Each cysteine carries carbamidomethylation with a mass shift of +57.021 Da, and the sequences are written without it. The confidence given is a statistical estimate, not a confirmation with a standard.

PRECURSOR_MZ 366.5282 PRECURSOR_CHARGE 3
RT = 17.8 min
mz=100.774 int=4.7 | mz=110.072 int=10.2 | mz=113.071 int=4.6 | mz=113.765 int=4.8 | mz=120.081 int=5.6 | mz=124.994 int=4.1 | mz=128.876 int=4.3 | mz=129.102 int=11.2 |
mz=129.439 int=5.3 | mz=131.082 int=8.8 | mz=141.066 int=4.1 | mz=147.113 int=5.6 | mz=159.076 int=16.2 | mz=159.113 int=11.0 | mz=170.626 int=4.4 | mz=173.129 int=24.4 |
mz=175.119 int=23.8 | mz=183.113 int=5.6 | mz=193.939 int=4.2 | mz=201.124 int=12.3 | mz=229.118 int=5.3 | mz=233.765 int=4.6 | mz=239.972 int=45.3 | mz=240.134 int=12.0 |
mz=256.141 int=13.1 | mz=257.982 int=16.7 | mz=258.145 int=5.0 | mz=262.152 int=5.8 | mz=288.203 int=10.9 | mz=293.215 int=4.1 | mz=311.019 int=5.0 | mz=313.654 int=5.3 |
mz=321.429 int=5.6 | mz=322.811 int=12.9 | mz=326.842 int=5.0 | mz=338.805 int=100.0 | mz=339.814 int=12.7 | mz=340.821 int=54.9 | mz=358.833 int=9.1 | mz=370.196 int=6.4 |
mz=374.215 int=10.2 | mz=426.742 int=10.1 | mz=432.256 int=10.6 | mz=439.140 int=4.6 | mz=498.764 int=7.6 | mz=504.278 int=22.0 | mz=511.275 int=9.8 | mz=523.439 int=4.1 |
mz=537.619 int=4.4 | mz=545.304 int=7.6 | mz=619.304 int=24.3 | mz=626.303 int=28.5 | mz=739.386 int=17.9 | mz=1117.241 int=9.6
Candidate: TGSLLDHAQR
Match confidence: 99%
Matched intensity: 28%
Bond coverage: 8 of 9
From protein: Protein translocase subunit SecA 2 (secA2, P9WGP3)
Protein positions: 620-629
Observed mass: 1096.563 Da
Residues whose order the peaks leave open: A8-Q9
Assignments:
mz=100.774 int=4.7 [n/a] | mz=110.072 int=10.2 [imm H] | mz=113.071 int=4.6 [n/a] | mz=113.765 int=4.8 [n/a] | mz=120.081 int=5.6 [n/a] | mz=124.994 int=4.1 [n/a] | mz=128.876 int=4.3 [n/a] | mz=129.102 int=11.2 [n/a] |
mz=129.439 int=5.3 [n/a] | mz=131.082 int=8.8 [a2] | mz=141.066 int=4.1 [b2-H2O] | mz=147.113 int=5.6 [n/a] | mz=159.076 int=16.2 [b2] | mz=159.113 int=11.0 [n/a] | mz=170.626 int=4.4 [n/a] | mz=173.129 int=24.4 [n/a] |
mz=175.119 int=23.8 [y1] | mz=183.113 int=5.6 [n/a] | mz=193.939 int=4.2 [n/a] | mz=201.124 int=12.3 [n/a] | mz=229.118 int=5.3 [n/a] | mz=233.765 int=4.6 [n/a] | mz=239.972 int=45.3 [n/a] | mz=240.134 int=12.0 [GSL-H2O internal] |
mz=256.141 int=13.1 [y4++] | mz=257.982 int=16.7 [n/a] | mz=258.145 int=5.0 [GSL internal] | mz=262.152 int=5.8 [n/a] | mz=288.203 int=10.9 [n/a] | mz=293.215 int=4.1 [n/a] | mz=311.019 int=5.0 [n/a] | mz=313.654 int=5.3 [y5++] |
mz=321.429 int=5.6 [n/a] | mz=322.811 int=12.9 [n/a] | mz=326.842 int=5.0 [n/a] | mz=338.805 int=100.0 [n/a] | mz=339.814 int=12.7 [n/a] | mz=340.821 int=54.9 [n/a] | mz=358.833 int=9.1 [n/a] | mz=370.196 int=6.4 [y6++] |
mz=374.215 int=10.2 [y3] | mz=426.742 int=10.1 [y7++] | mz=432.256 int=10.6 [n/a] | mz=439.140 int=4.6 [n/a] | mz=498.764 int=7.6 [y9++] | mz=504.278 int=22.0 [n/a] | mz=511.275 int=9.8 [y4] | mz=523.439 int=4.1 [n/a] |
mz=537.619 int=4.4 [n/a] | mz=545.304 int=7.6 [n/a] | mz=619.304 int=24.3 [n/a] | mz=626.303 int=28.5 [y5] | mz=739.386 int=17.9 [y6] | mz=1117.241 int=9.6 [n/a]

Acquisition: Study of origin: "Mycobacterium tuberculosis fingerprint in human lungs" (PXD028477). Species in the dataset: Homo sapiens and Mycobacterium tuberculosis H37Rv. Conditions of this sample: material: exhaled breath condensate; extract: total protein, trypsin digest. The digestion used trypsin. Instrument used: Q Exactive HF-X.